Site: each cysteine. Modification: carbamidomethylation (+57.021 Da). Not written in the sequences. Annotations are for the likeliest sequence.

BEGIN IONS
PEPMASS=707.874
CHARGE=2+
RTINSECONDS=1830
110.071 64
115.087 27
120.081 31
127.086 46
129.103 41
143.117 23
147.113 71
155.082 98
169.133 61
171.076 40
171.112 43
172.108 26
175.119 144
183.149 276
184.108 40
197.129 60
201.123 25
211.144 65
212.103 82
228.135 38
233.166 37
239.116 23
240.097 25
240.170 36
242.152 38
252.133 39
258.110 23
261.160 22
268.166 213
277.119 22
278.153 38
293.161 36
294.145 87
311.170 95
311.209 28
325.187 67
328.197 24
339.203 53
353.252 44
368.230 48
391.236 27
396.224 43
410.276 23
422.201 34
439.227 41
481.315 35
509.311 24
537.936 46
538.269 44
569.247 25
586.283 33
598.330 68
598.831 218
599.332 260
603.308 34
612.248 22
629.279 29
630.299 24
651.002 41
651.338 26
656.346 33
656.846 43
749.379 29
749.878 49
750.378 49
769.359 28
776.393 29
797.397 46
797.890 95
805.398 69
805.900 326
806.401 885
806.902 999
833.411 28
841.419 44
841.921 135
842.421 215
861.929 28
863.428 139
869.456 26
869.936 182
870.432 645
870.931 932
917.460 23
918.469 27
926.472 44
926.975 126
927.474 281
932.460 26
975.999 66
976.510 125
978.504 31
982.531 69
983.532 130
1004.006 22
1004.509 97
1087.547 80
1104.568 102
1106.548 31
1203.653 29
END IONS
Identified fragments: 147.113 is y1, 278.153 is y2, 391.236 is y3, 776.393 is y6, 863.428 is y7, 976.510 is y8, 1104.568 is y9, 1203.653 is y10, 212.103 is b2, 311.170 is b3, 439.227 is b4, 129.103 is y1-H2O, 1087.547 is y9-NH3, 293.161 is b3-H2O, 294.145 is b3-NH3, 422.201 is b4-NH3, 750.378 is b7-NH3, 184.108 is a2
Match: NPVQISQEQLMK
Assignment confidence: 0.90
Elemental formula: C60H103N17O20S; Share of listed intensity explained: 12%; Backbone bonds with an ion: 8 of 11; Protein's organism: Bos taurus; Neutral mass: 1413.733 Da; Order taken from the database: N1-P2, Q7-Q9

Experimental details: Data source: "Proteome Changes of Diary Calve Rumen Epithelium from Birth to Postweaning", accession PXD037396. Sample organism: Bos taurus. Experimental condition: strain: Holstein; material: rumen epithelium. enzyme=trypsin. Setup: Q Exactive HF, HCD.